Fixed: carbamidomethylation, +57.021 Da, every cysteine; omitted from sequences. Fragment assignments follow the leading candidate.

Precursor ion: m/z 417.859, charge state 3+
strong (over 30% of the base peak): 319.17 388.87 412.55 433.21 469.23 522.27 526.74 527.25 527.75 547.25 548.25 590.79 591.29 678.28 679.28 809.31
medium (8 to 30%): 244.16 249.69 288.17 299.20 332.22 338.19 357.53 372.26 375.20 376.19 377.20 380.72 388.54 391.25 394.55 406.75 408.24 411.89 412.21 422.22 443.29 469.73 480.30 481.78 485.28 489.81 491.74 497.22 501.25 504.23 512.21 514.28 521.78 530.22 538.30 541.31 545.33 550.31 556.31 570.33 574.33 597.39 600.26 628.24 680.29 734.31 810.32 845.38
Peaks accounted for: 319.17 is y2+, 376.19 is y3+, 412.21 is prec-H2O+++, 433.21 is y4+, 443.29 is b4+, 469.23 is y8++, 526.74 is y9++, 547.25 is y5+, 548.25 is y5+ M+1, 556.31 is b5-H2O+, 574.33 is b5+, 590.79 is y10++, 678.28 is y6+, 679.28 is y6+ M+1, 809.31 is y7+, 810.32 is y7+ M+1
Proposed sequence: AKDKMMNGGHY [99%]
Mods: none | Formula: C52H82N16O16S2 | Theoretical neutral mass: 1250.5536 Da | Matched intensity: 45% | Protein match: Parkinson disease protein 7 (PARK7, Q99497) | Location: 129-139 | Neutral mass: 1250.555 Da | Residues the ladder does not order: H10-Y11

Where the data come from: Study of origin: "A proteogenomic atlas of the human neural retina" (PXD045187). Sample origin: Homo sapiens. Conditions of this sample: material: neural retina; clinical group: healthy (no visual impairment). The digestion used chymotrypsin. The instrument in this experiment was timsTOF Pro 2. Expect fragment mass errors of up to 0.5 m/z.